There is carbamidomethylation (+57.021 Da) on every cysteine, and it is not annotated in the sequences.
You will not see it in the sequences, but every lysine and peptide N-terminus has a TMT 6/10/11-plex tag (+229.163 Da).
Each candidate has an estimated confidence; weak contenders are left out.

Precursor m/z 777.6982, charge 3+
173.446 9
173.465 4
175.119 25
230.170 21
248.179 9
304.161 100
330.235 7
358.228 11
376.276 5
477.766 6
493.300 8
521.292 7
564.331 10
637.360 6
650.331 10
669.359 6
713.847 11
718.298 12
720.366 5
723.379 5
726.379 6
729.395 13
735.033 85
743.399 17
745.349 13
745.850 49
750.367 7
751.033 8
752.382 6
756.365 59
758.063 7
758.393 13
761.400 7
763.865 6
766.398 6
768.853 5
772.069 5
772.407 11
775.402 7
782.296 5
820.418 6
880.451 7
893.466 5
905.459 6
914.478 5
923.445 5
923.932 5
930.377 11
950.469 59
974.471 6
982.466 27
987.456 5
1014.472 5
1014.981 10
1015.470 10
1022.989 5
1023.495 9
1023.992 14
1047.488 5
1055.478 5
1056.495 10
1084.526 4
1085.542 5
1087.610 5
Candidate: QYETM(ox)AVLRPDM(ox)SEDER 90%
Elemental formula: C93[13C]4H156N25[15N]O36S2
Bonds covered: 7 of 16
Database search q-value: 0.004
Neutral mass: 2330.073 Da
Peak assignments: 175.12 y1; 230.17 tag ion; 304.16 y2; 330.24 a1; 358.23 b1; 493.30 a2; 521.29 b2; 650.33 b3; 669.36 b9++; 718.30 y6-CH4SO; 756.37 precursor-CH4SO+++; 766.40 b11-H2O++; 775.40 b11++; 782.30 y6; 905.46 b6-CH4SO; 930.38 y8-CH4SO; 1014.47 b15++; 1014.98 b15++ isotope

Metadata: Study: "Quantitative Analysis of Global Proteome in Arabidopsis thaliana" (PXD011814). This sample is of Arabidopsis thaliana origin. Experimental condition: material: seedling. Peptides were produced with trypsin as the protease. Instrument: Q Exactive (fragmentation by HCD).